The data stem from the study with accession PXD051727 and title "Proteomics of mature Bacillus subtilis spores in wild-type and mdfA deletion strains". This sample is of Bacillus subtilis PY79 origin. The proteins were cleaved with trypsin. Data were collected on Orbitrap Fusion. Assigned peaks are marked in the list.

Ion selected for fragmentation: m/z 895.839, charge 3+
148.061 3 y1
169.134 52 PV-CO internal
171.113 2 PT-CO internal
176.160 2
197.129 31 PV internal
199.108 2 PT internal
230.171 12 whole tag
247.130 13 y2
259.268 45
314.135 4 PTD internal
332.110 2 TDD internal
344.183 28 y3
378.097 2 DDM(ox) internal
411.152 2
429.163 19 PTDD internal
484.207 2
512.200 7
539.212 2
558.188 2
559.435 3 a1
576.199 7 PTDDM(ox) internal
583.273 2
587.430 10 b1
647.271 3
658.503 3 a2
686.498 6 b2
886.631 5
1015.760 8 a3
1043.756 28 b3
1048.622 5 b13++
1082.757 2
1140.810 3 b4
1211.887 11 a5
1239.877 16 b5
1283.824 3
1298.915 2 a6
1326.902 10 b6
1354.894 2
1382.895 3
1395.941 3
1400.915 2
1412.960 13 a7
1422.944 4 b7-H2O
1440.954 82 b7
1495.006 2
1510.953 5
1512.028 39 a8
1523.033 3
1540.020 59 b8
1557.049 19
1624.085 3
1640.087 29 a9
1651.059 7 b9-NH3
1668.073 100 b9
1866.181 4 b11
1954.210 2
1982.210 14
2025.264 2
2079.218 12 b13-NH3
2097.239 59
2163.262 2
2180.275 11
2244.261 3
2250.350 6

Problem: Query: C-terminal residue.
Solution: Glutamate (E).

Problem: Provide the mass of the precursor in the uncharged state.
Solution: The m/z less the proton mass (1.00728), all multiplied by 3, is 2684.495 Da.

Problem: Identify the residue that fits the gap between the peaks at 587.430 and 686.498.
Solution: Subtraction gives 99.068, which matches the residue mass of valine (V) (99.068).

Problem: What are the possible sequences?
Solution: (tmt)-K(tmt)VK(tmt)PVSNVQPTDDM(ox)VPVE
Certainty: 99%
Not ruled out: none

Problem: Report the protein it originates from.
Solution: DNA-directed RNA polymerase subunit beta' (rpoC, P37871), residues 1182 to 1199.